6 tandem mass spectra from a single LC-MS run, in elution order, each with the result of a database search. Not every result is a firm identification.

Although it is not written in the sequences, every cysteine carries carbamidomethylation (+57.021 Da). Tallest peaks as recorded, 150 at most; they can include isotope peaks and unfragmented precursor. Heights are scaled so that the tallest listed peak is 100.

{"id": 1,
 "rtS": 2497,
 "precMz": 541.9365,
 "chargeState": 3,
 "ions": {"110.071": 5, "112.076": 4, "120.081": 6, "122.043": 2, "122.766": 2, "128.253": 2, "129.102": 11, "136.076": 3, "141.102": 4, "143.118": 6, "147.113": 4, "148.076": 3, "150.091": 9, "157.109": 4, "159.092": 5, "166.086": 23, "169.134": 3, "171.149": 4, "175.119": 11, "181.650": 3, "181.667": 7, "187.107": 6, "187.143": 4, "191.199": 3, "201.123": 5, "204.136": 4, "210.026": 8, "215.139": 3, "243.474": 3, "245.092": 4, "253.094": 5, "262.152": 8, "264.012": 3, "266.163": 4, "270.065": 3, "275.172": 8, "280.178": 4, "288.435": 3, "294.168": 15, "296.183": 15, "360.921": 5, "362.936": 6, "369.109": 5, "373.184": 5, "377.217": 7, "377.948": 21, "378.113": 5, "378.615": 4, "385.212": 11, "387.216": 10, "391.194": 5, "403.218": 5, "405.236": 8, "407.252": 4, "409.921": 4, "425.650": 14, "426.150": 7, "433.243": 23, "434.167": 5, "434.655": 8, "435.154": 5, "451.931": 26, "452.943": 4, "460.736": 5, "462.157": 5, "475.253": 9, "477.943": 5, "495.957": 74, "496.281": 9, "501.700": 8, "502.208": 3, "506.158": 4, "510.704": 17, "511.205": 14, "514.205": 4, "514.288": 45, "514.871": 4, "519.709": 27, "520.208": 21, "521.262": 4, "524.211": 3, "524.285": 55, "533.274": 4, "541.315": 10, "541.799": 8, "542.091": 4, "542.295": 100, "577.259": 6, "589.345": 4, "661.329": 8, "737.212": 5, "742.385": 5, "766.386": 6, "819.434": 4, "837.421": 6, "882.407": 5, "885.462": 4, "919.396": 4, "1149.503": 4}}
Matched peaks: 147.113 [y1 +K]; 204.136 [y2 +G]; 275.172 [y3 +A]; 475.253 [y5 +AE]; 661.329 [y6 +W]; 266.163 [b2 +KH]; 129.102 [y1-H2O]; 187.107 [y2-NH3]; 885.462 [y8-H2O]; 110.071 [imm. H]; 159.092 [imm. W]
Peptide matches: {"KHEHTSELWAEAGK via the M+1 peak": "low, 60%"}

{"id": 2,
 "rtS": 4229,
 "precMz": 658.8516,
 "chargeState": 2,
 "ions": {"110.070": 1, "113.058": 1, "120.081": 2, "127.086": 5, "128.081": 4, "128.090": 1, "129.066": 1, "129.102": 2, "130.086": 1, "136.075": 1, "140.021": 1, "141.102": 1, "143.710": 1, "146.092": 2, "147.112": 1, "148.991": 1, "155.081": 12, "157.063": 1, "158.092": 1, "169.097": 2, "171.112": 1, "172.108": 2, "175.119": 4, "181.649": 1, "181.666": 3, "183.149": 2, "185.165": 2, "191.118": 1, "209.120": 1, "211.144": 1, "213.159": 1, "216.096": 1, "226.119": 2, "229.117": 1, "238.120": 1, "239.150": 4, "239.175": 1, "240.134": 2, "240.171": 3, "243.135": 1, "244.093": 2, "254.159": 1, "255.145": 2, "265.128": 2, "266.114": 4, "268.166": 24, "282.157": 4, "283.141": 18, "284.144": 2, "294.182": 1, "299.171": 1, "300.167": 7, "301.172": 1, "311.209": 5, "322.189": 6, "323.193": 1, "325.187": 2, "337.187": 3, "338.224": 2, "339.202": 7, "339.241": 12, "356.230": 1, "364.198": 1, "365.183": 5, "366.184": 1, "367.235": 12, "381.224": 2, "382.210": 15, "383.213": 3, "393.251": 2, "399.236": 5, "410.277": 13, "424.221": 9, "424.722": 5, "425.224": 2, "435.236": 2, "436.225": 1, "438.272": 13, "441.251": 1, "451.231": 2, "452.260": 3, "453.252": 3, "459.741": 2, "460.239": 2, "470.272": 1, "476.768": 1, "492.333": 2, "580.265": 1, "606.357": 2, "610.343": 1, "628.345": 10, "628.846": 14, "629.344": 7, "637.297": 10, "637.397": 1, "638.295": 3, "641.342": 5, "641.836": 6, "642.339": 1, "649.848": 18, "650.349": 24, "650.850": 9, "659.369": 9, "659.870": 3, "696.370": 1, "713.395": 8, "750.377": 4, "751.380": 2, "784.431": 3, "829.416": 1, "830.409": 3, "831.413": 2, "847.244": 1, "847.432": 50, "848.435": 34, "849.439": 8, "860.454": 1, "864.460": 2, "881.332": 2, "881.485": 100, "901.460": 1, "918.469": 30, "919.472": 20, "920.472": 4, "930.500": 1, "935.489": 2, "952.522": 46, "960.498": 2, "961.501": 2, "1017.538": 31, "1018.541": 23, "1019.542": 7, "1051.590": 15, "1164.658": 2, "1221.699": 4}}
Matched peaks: 175.119 [y1 +R]; 322.189 [y2 +F]; 451.231 [y3 +E]; 637.297 [y5 +GE]; 750.377 [y6 +L]; 847.432 [y7 +P]; 424.221 [y7++]; 918.469 [y8 +A]; 459.741 [y8++]; 1017.538 [y9 +V]; 300.167 [b2 +QK[+43.0058]]; 399.236 [b3 +V]; 470.272 [b4 +A]; 158.092 [y1-NH3]; 829.416 [y7-H2O]; 830.409 [y7-NH3]; 282.157 [b2-H2O]; 283.141 [b2-NH3]; 381.224 [b3-H2O]; 382.210 [b3-NH3]; 452.260 [b4-H2O]; 649.848 [parent-H2O++]; 268.166 [internal VAP]; 339.202 [internal APLG]; 120.081 [imm. F]; 284.144 [b2-NH3 iso1]; 301.172 [b2 iso1]; 323.193 [y2 iso1]; 383.213 [b3-NH3 iso1]; 424.722 [y7++ iso1]; 425.224 [y7++ iso2]; 638.295 [y5 iso1]; 650.349 [parent-H2O++ iso1]; 650.850 [parent-H2O++ iso2]; 751.380 [y6 iso1]; 831.413 [y7-NH3 iso1]; 848.435 [y7 iso1]; 849.439 [y7 iso2]; 919.472 [y8 iso1]; 920.472 [y8 iso2]; 1018.541 [y9 iso1]; 1019.542 [y9 iso2]
Peptide matches: {"QK[+43.0058]VAPLGEEFR": "fairly high, 90%"}

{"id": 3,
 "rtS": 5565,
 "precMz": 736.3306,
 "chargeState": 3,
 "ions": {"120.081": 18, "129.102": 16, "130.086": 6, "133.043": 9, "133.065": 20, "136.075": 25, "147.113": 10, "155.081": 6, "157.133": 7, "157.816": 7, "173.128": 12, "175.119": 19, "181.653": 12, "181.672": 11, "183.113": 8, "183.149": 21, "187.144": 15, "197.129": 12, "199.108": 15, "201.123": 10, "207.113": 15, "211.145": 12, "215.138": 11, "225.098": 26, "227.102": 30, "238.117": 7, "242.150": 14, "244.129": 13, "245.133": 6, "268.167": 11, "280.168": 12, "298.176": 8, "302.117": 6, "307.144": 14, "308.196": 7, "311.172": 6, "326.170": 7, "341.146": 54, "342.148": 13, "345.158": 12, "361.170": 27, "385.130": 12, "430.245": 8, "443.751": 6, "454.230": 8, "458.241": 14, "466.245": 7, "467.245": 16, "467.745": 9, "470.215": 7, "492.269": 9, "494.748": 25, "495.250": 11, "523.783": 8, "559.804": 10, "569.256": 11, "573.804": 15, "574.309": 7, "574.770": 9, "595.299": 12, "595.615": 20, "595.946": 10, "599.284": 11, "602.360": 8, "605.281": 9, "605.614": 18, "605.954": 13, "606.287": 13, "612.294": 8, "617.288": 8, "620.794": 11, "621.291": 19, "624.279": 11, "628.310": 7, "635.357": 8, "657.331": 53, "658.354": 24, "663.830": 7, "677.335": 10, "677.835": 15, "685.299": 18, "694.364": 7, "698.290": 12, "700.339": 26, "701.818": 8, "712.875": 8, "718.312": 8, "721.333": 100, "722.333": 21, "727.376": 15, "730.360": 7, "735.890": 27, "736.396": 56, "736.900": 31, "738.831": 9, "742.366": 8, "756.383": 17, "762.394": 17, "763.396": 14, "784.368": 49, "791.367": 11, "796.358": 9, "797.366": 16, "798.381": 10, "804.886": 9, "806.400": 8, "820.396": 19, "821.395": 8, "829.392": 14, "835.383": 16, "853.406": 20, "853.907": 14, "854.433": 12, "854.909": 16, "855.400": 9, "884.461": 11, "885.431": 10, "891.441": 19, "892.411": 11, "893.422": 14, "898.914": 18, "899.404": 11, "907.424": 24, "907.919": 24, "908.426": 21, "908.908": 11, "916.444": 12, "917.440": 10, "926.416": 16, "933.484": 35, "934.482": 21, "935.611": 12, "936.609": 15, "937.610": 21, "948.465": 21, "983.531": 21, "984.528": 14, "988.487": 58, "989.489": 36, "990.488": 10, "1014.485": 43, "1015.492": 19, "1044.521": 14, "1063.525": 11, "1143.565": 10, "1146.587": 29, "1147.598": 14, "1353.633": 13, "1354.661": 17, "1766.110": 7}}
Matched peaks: 175.119 [y1 +R]; 602.360 [y6]; 762.394 [y7 +C]; 891.441 [y8 +E]; 988.487 [y9 +P]; 494.748 [y9++]; 574.770 [y10++ +C]; 207.113 [a2]; 120.081 [imm. F]; 133.043 [imm. C(cam)]; 136.075 [imm. Y]; 495.250 [y9++ iso1]; 763.396 [y7 iso1]; 989.489 [y9 iso1]; 990.488 [y9 iso2]
Peptide matches: {"SFSFNSPYGACPECSGLGIR via the M+1 peak": "medium, 70%"}

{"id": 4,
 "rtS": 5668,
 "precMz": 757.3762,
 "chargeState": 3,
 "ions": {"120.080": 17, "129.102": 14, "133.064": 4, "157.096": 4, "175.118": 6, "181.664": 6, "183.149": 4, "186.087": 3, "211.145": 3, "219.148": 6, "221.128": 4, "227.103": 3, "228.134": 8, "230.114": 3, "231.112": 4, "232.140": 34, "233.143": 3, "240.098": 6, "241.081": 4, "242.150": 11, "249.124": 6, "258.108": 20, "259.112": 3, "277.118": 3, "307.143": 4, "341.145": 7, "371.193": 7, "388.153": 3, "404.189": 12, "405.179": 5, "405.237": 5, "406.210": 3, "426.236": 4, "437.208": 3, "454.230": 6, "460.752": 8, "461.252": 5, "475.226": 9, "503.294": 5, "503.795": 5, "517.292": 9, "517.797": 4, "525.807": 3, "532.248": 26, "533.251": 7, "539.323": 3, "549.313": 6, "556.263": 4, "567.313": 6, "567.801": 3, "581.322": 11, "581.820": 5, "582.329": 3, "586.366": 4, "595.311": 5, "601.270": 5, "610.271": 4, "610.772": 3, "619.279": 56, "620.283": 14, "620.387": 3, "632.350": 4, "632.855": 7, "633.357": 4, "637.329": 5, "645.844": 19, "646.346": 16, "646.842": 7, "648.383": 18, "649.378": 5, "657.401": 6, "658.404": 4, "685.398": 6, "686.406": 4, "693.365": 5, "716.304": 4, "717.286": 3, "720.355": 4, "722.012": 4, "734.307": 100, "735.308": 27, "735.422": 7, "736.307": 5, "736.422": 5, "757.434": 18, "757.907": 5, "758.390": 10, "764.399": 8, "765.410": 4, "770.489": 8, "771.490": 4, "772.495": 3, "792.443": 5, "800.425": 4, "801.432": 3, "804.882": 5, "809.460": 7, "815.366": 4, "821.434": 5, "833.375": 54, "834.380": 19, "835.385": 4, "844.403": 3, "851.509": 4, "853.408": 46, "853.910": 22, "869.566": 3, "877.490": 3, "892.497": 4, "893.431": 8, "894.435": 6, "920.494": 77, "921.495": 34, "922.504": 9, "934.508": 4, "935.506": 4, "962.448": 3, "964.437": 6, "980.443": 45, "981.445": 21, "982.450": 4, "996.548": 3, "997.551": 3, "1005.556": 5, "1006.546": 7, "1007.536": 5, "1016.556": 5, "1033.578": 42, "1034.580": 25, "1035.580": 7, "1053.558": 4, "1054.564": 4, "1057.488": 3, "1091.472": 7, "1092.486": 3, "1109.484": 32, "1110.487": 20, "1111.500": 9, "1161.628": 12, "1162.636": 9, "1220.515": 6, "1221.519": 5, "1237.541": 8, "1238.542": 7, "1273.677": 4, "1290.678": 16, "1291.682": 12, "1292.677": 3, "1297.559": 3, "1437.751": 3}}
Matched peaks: 175.118 [y1 +R]; 232.140 [y2 +G]; 404.189 [y4 +GN[+0.9840]]; 475.226 [y5 +A]; 532.248 [y6 +G]; 619.279 [y7 +S]; 734.307 [y8 +D]; 833.375 [y9 +V]; 980.443 [y10 +F]; 1109.484 [y11 +E]; 1237.541 [y12 +Q]; 157.096 [b2 +GV]; 228.134 [b3 +A]; 549.313 [b6 +LAH]; 648.383 [b7 +V]; 792.443 [b9 +SG]; 920.494 [b10 +Q]; 460.752 [b10++]; 1033.578 [b11 +I]; 517.292 [b11++]; 1161.628 [b12 +Q]; 581.322 [b12++]; 1290.678 [b13 +E]; 645.844 [b13++]; 1437.751 [b14 +F]; 601.270 [y7-H2O]; 717.286 [y8-NH3]; 815.366 [y9-H2O]; 1091.472 [y11-H2O]; 1220.515 [y12-NH3]; 610.271 [y12-H2O++]; 1016.556 [b11-NH3]; 637.329 [b13-NH3++]; 129.102 [a2]; 620.387 [a7]; 892.497 [a10]; 186.087 [internal GQ]; 230.114 [internal QE-CO]; 240.098 [internal QE-H2O]; 242.150 [internal QI]; 249.124 [internal EF-CO]; 258.108 [internal QE]; 277.118 [internal EF]; 371.193 [internal IQE]; 405.179 [internal QEF]; 120.080 [imm. F]; 233.143 [y2 iso1]; 259.112 [internal QE iso1]; 461.252 [b10++ iso1]; 517.797 [b11++ iso1]; 533.251 [y6 iso1]; 581.820 [b12++ iso1]; 610.772 [y12-H2O++ iso1]; 620.283 [y7 iso1]; 646.346 [b13++ iso1]; 646.842 [b13++ iso2]; 735.308 [y8 iso1]; 736.307 [y8 iso2]; 834.380 [y9 iso1]; 835.385 [y9 iso2]; 921.495 [b10 iso1]; 922.504 [b10 iso2]; 981.445 [y10 iso1]; 982.450 [y10 iso2]; 1034.580 [b11 iso1]; 1035.580 [b11 iso2]; 1110.487 [y11 iso1]; 1162.636 [b12 iso1]; 1221.519 [y12-NH3 iso1]; 1238.542 [y12 iso1]; 1291.682 [b13 iso1]; 1292.677 [b13 iso2]
Peptide matches: {"GVALAHVSGQIQEFVDSGAGN[+0.9840]GR": "high, 98%"}

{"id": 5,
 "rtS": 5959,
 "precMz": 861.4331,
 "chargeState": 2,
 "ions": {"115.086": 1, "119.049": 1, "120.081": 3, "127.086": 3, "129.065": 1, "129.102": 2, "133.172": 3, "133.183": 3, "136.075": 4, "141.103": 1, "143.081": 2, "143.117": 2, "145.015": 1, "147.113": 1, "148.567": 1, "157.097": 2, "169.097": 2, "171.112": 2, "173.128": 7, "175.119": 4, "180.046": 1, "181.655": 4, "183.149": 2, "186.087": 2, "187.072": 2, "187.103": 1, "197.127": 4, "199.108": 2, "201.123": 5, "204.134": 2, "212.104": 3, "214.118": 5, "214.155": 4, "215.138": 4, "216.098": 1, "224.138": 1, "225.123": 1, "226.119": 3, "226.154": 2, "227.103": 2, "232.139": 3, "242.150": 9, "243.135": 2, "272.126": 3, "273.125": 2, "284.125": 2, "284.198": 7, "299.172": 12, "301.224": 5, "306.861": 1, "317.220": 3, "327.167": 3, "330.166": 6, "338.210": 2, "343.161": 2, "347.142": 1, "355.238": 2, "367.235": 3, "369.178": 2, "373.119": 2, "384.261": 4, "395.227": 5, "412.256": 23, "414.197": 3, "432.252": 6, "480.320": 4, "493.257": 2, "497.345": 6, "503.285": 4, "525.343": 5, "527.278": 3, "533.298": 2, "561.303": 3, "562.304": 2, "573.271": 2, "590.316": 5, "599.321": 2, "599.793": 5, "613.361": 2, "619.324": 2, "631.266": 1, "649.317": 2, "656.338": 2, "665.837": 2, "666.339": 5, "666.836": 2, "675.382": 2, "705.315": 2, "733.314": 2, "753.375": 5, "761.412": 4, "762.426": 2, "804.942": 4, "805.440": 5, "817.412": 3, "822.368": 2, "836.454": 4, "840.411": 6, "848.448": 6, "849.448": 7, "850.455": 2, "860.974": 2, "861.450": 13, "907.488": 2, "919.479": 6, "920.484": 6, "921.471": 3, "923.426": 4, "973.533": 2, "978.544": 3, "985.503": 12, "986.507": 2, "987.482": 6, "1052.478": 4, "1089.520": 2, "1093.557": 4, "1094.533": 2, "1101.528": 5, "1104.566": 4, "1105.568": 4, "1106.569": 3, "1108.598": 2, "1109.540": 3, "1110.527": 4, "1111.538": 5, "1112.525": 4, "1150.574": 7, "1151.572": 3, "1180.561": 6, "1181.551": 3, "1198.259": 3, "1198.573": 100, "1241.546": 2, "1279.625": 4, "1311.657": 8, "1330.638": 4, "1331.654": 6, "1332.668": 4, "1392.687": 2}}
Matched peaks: 147.113 [y1 +K]; 204.134 [y2 +G]; 317.220 [y3 +I]; 503.285 [y5 +GE]; 836.454 [y8 +SFV]; 907.488 [y9 +A]; 978.544 [y10 +A]; 1093.557 [y11 +D]; 1150.574 [y12 +G]; 1279.625 [y13 +E]; 1392.687 [y14 +L]; 201.123 [b2 +SI]; 330.166 [b3 +E]; 129.102 [y1-H2O]; 173.128 [a2]; 120.081 [imm. F]; 1151.572 [y12 iso1]
Peptide matches: {"SIELEGDAASFVGEIGK": "fairly high, 90%"}

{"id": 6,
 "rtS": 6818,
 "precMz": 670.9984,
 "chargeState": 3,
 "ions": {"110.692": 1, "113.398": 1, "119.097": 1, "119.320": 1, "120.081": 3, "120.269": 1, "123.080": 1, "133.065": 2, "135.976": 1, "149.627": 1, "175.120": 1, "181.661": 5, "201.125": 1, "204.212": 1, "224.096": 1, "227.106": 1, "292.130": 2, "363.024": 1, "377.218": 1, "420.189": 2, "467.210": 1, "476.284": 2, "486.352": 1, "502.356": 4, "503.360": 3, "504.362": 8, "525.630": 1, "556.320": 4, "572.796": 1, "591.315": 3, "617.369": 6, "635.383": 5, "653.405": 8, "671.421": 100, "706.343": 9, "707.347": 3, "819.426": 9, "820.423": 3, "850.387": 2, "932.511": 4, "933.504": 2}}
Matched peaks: 175.120 [y1 +R]; 377.218 [y3 +TT]; 476.284 [y4 +V]; 591.315 [y5 +D]; 706.343 [y6 +D]; 819.426 [y7 +L]; 932.511 [y8 +L]; 292.130 [b2 +TW[+3.9949]]; 420.189 [b3 +Q]; 850.387 [b7]; 572.796 [y10-NH3++]; 201.125 [internal VT]; 120.081 [imm. F]; 707.347 [y6 iso1]; 820.423 [y7 iso1]
Peptide matches: {"TW[+3.9949]QPADFTQLLDDVTTR": "fairly high, 90%"}

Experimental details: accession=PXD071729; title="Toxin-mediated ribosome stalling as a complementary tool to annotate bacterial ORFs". Taxon: Mycobacterium tuberculosis H37Rv. The proteins underwent trypsin digestion. The experiment used Orbitrap Eclipse as its mass spectrometer.